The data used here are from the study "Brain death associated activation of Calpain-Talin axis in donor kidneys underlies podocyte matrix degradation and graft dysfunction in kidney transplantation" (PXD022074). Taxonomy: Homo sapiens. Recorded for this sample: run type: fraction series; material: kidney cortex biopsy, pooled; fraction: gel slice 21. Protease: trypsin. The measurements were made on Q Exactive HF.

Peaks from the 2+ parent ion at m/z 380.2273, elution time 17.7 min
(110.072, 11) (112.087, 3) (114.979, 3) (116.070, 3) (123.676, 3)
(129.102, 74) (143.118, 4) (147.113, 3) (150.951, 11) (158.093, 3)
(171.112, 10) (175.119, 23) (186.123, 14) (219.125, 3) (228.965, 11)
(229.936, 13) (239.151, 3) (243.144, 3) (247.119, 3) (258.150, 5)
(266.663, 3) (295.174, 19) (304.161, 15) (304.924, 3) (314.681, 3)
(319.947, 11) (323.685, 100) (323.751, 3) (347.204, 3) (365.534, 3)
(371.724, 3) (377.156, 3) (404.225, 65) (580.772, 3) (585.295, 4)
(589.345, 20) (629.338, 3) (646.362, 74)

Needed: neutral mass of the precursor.
The expression (m/z − 1.00728) × 2 evaluates to 758.440 Da.

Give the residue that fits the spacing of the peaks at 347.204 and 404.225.
A residue mass of 57.021, that of glycine (G), matches the observed gap of 57.021.

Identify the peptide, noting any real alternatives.
IGGKGTAR
Probability correct: 0.99
Could also be: nothing close

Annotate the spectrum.
y1 175.119, y3 347.204, y4 404.225, y5++ 266.663, y6 589.345, y6++ 295.174, y7 646.362, y7++ 323.685, b2 171.112, y1-NH3 158.093, y5-NH3++ 258.150, y7-NH3 629.338, y7-H2O++ 314.681, a2 143.118, int. GK 186.123, int. GGK 243.144, imm. R-NH3 112.087

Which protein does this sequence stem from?
Transcription factor BTF3 (BTF3, P20290), residues 64 to 71 (shared; other genes: 1).